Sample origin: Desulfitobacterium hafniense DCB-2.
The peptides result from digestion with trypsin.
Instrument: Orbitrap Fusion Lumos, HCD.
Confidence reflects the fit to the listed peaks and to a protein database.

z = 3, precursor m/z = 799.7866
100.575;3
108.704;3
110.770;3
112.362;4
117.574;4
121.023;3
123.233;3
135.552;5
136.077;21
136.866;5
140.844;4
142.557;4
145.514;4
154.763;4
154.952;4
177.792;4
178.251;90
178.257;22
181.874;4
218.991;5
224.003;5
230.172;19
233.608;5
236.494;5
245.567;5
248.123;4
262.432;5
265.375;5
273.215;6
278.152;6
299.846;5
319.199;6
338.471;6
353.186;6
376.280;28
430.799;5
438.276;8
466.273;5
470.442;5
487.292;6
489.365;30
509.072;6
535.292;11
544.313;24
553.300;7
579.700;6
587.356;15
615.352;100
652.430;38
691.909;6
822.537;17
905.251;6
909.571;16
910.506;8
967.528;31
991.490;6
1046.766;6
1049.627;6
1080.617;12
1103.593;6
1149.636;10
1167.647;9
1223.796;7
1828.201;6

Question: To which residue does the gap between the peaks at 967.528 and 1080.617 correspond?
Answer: The interval measures 113.089 and matches leucine or isoleucine (L/I), residue mass 113.084.

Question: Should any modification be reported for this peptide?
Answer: Yes. Present: a TMT 6/10/11-plex tag on the N-terminus and a TMT 6/10/11-plex tag on K19.

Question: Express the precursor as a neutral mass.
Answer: Applying (m/z − 1.00728) × 3 yields 2396.338 Da.

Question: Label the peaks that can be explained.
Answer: y(1) +K[TMT6plex] 376.28, y(2) +L 489.37, y(3) +Y 652.43, y(5) +GL 822.54, y(6) +S 909.57, b(2) +[TMT6plex]-AW 487.29, b(3) +G 544.31, b(4) +A 615.35, b(7) +PPT 910.51, b(8) +G 967.53, b(9) +I 1080.62, b(10) +S 1167.65, y(8)-H2O 1049.63, b(10)-H2O 1149.64, a(1) 273.22, a(4) 587.36, int. PPTG 353.19, int. PPTGI 466.27, int. PPTGIS 553.30, imm Y 136.08, whole tag 230.17

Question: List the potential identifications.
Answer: [TMT6plex]-AWGAPPTGISYGTSGLYLK[TMT6plex]
Match probability: 0.99
Close rivals: n/a

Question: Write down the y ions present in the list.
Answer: y1, y2, y3, y5 and y6.

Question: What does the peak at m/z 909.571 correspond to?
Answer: Peak at m/z 909.571, assigned y(6): the last 6 residues (SGLYLK), charge 1+.

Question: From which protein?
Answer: Peptidase U62 modulator of DNA gyrase (Dhaf_4087, B8FT80), residues 328 to 346.